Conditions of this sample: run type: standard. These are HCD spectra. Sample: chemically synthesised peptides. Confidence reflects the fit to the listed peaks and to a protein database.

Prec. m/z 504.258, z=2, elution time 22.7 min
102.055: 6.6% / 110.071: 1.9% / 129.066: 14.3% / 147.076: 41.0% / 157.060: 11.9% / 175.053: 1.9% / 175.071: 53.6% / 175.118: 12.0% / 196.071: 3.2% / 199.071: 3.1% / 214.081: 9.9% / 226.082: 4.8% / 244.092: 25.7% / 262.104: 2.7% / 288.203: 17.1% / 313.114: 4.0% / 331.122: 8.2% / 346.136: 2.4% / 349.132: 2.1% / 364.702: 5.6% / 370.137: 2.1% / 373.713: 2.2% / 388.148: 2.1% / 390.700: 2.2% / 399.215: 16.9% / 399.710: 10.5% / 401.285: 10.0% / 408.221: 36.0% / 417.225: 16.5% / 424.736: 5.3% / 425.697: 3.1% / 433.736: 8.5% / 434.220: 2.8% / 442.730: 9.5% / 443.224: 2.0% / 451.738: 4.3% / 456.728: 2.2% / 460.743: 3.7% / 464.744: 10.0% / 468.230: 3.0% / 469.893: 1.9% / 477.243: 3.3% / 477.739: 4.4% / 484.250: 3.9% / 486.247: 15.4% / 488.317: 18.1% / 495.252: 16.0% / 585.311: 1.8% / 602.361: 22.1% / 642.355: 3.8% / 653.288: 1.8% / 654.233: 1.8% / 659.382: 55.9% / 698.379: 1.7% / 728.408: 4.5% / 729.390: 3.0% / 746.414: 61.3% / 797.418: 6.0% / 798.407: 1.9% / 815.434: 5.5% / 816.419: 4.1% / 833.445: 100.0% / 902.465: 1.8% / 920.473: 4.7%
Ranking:
  SSSSGNSLLR | 99%
Mods: none
Elemental formula: C39H70N14O17
Intensity explained: 76%
Backbone bonds with an ion: 9 of 9
Residues the ladder does not order: none
Fragment matches: 147.076: a2; 157.060: b2-18; 175.071: b2; 175.118: y1; 244.092: b3-18; 262.104: b3; 288.203: y2; 331.122: b4-18; 346.136: int(SSGN); 349.132: b4; 364.702: y7-18^2; 373.713: y7^2; 388.148: b5-18; 401.285: y3; 408.221: y8-18^2; 417.225: y8^2; 451.738: y9-18^2; 460.743: y9^2; 488.317: y4; 495.252: prec-18^2; 602.361: y5; 642.355: y6-17; 659.382: y6; 728.408: y7-18; 729.390: y7-17; 746.414: y7; 815.434: y8-18; 816.419: y8-17; 833.445: y8; 902.465: y9-18; 920.473: y9